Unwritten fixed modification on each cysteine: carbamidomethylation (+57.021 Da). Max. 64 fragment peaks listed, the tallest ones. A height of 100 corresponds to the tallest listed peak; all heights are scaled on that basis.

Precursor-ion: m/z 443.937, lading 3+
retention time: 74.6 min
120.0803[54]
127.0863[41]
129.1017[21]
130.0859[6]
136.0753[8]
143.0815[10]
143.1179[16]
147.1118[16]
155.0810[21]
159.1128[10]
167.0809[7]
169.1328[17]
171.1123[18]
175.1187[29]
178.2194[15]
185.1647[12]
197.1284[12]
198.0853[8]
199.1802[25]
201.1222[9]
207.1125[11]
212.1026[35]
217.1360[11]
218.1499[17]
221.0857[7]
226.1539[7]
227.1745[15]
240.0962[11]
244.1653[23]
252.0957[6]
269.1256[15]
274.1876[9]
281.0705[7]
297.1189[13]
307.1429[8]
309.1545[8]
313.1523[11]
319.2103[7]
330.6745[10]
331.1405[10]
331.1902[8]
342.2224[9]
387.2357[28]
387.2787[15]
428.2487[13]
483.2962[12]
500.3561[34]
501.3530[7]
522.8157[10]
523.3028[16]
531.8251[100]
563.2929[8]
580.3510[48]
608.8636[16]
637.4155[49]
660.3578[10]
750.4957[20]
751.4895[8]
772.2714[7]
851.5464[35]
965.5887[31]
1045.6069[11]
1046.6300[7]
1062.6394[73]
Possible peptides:
#1 LGPPNTLHLLVR [high, 99%]
Mods: none
Calculated monoisotopic mass: 1328.7929 Da
Matched intensity: 61%
Backbone bonds with an ion: 10 of 11
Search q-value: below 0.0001
Protein: Transient receptor potential cation channel subfamily M member 1 (TRPM1, Q7Z4N2)
Position in protein: 504-515
Neutral mass: 1328.789 Da
Order not fixed by the main ion series: none
Assignments:
120.0803[54] <?>
127.0863[41] <internal GP-CO>
129.1017[21] <?>
130.0859[6] <?>
136.0753[8] <?>
143.0815[10] <?>
143.1179[16] <a2>
147.1118[16] <?>
155.0810[21] <internal GP>
159.1128[10] <?>
167.0809[7] <?>
169.1328[17] <?>
171.1123[18] <b2>
175.1187[29] <y1>
178.2194[15] <?>
185.1647[12] <?>
197.1284[12] <?>
198.0853[8] <?>
199.1802[25] <internal LL-CO>
201.1222[9] <?>
207.1125[11] <?>
212.1026[35] <internal PN>
217.1360[11] <?>
218.1499[17] <?>
221.0857[7] <?>
226.1539[7] <?>
227.1745[15] <internal LL>
240.0962[11] <?>
244.1653[23] <?>
252.0957[6] <?>
269.1256[15] <?>
274.1876[9] <y2>
281.0705[7] <?>
297.1189[13] <?>
307.1429[8] <?>
309.1545[8] <internal PPN>
313.1523[11] <internal PNT>
319.2103[7] <y5(2+)>
330.6745[10] <?>
331.1405[10] <?>
331.1902[8] <?>
342.2224[9] <?>
387.2357[28] <y10(3+)>
387.2787[15] <?>
428.2487[13] <?>
483.2962[12] <y8(2+)>
500.3561[34] <y4>
501.3530[7] <?>
522.8157[10] <y9-H2O(2+)>
523.3028[16] <?>
531.8251[100] <y9(2+)>
563.2929[8] <internal PNTLH>
580.3510[48] <y10(2+)>
608.8636[16] <y11(2+)>
637.4155[49] <y5>
660.3578[10] <?>
750.4957[20] <y6>
751.4895[8] <?>
772.2714[7] <?>
851.5464[35] <y7>
965.5887[31] <y8>
1045.6069[11] <y9-NH3>
1046.6300[7] <?>
1062.6394[73] <y9>

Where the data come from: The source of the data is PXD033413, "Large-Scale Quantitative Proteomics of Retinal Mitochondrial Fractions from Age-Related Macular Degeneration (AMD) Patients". Source organism: Homo sapiens. The sample: material: retinal pigment epithelium, organelle-enriched fraction; clinical group: no AMD (Minnesota Grading System stage 1). Protease for the digest: trypsin. For these measurements the instrument was Orbitrap Fusion Lumos.